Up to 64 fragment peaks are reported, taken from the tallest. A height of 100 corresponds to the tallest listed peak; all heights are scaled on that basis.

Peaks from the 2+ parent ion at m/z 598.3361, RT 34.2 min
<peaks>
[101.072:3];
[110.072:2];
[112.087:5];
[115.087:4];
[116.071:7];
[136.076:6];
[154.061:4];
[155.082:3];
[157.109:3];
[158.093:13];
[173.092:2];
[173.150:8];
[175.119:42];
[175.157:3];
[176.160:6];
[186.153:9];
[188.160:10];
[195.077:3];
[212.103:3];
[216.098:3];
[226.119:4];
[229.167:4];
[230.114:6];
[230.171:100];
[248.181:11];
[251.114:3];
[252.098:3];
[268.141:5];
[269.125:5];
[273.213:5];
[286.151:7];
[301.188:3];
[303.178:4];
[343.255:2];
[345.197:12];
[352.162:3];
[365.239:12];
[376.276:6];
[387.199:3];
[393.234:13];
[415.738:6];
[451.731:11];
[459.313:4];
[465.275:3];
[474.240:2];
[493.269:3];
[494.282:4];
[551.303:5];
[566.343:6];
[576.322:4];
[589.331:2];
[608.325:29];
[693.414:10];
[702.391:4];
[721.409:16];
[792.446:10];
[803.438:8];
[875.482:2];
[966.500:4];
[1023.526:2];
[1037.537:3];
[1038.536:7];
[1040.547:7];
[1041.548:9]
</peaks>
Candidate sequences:
  (tmt)-YTGGIATQR: 99%
Modified residues: a TMT 6/10/11-plex tag on the N-terminus | Elemental formula: C49[13C]4H87N14[15N]O16 | Precursor mass error: +1.4 ppm
Peak labels:
230.171 intact tag
175.119 y1
608.325 b4
721.409 b5
393.234 b1
158.093 y1-NH3
365.239 a1
693.414 a5
792.446 b6
803.438 y8
286.151 y2-NH3
136.076 imm Y
112.087 imm R-NH3
551.303 b3
494.282 b2
303.178 y2
702.391 y7
157.109 y1-H2O
216.098 int TGG
387.199 y3-NH3
101.072 imm Q
875.482 b7-H2O
589.331 precursor-H2O(2+)

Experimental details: The sample analysed here came from Emiliania huxleyi. The digest was prepared with trypsin. Fragment spectra were generated by HCD and measured on Q Exactive HF.